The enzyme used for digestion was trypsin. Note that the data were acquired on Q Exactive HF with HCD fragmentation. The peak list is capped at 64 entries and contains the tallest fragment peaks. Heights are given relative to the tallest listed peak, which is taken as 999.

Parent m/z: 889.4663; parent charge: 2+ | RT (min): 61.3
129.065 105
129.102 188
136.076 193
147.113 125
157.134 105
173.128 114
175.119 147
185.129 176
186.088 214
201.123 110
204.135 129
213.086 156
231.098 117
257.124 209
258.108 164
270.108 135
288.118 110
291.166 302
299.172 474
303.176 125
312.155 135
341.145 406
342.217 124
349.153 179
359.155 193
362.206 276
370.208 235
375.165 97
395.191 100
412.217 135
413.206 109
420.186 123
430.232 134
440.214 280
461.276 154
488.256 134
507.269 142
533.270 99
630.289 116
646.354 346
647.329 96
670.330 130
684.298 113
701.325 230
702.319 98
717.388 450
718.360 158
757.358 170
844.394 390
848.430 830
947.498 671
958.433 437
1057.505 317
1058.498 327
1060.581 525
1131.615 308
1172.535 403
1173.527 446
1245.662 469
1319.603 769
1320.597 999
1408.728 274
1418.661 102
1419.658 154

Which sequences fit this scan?
IANAYNALVMAGQVASGK 0.99

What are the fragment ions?
y1 = 147.113, y2 = 204.135, y3 = 291.166, y4 = 362.206, y5 = 461.276, y7 = 646.354, y8 = 717.388, y9 = 848.430, y10 = 947.498, y11 = 1060.581, y12 = 1131.615, y13 = 1245.662, y14 = 1408.728, b2 = 185.129, b3 = 299.172, b4 = 370.208, b5 = 533.270, b7 = 718.360, y1-H2O = 129.102, b6-NH3 = 630.289, b7-NH3 = 701.325, a2 = 157.134, a4 = 342.217, internal AN = 186.088, internal ANA = 257.124, internal NAY = 349.153, internal ANAY = 420.186, imm(Y) = 136.076
Another precursor seems to contribute: AGETVFDVNSSYGFQR (2+, m/z 888.91): b2 = 129.065, y1 = 175.119, b3 = 258.108, y2 = 303.176, b4 = 359.155, y4 = 507.269, y5 = 670.330, y6 = 757.358, y7 = 844.394, y8 = 958.433, y9 = 1057.505, y10 = 1172.535, y11 = 1319.603